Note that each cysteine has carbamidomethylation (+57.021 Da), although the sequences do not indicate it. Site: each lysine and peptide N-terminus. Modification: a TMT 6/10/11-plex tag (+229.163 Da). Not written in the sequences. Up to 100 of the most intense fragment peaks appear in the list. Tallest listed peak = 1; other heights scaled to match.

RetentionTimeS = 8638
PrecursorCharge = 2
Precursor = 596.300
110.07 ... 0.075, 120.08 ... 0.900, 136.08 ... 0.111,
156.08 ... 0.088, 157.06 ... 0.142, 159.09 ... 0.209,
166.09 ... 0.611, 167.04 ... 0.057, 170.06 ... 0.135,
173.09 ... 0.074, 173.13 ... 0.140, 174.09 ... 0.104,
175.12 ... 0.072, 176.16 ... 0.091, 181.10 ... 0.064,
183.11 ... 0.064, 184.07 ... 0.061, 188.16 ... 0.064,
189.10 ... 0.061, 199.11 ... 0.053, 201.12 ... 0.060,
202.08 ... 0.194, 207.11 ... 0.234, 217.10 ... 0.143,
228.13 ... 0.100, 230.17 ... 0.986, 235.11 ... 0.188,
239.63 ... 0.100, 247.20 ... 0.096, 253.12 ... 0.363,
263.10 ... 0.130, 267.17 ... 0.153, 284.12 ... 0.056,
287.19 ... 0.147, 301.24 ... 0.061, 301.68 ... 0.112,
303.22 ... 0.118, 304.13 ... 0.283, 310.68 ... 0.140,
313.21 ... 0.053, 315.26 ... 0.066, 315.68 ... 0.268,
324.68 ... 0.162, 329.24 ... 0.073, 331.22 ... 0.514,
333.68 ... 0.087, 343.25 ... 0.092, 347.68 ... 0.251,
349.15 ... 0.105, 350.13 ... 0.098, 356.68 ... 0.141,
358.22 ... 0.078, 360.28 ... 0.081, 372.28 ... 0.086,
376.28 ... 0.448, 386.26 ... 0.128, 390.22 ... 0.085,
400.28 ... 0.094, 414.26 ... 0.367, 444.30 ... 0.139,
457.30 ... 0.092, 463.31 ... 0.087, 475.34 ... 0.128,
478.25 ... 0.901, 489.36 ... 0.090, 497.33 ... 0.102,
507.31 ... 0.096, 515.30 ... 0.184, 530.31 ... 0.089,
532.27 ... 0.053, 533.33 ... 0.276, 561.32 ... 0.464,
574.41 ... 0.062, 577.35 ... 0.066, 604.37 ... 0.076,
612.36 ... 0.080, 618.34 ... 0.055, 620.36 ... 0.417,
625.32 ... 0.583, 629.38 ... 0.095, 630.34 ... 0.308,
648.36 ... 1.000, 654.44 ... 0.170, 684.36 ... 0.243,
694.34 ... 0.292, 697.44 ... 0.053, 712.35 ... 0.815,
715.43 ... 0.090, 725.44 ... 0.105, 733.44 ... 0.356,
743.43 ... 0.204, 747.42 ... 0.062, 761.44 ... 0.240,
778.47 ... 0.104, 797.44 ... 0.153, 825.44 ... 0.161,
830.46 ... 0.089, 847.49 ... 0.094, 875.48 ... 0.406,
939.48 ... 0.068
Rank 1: TM[Oxidation]FSLNSF
Chance of being right: 99%
Calculated mass: 1190.5845 Da
Matched intensity: 50%
Bonds covered: 7 of 7
Peptide ends: one end was not made by the enzyme
Residues the ladder does not order: none
Fragment annotation:
mz,ion
120.08,immonium F
166.09,y1
230.17,tag ion
235.11,y2-H2O
253.12,y2
303.22,a1
331.22,b1
349.15,y3-H2O
350.13,y3-NH3
414.26,b2-CH4SO
478.25,b2
561.32,b3-CH4SO
625.32,b3
648.36,b4-CH4SO
684.36,a4
694.34,b4-H2O
712.35,b4
761.44,b5-CH4SO
797.44,a5
825.44,b5
875.48,b6-CH4SO
939.48,b6

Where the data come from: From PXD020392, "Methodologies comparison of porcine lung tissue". Source organism: Sus scrofa domesticus. Sample details: material: lung tissue; tmt mix: control and hydrogen sulfide inhalation lung samples; fraction: fraction 4. Proteins were subjected to digestion with trypsin. The peptide ions were fragmented by HCD; the mass spectrometer was Orbitrap Fusion Lumos.